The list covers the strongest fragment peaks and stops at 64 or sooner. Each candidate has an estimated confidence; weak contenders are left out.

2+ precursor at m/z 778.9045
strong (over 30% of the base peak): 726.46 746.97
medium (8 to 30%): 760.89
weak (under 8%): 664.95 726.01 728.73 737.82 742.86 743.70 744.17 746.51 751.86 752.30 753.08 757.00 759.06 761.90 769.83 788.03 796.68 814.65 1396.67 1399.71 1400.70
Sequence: [+304.2071]-SLSGM[+15.9949]AATSGAAGR
Confidence: 0.60
Assigned peaks:
mz,ion
796.68,b(5)
769.83,p-H2O++

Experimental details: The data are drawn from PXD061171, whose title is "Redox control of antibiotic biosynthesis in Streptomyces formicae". Taxon: Streptomyces formicae. Experimental condition: material: whole-cell biomass; medium: SFM agar; time: 5 days growth. Cleaved with trypsin. The instrument was Orbitrap Eclipse, and the fragmentation method was CID. Fragment m/z values are accurate only to about 0.5.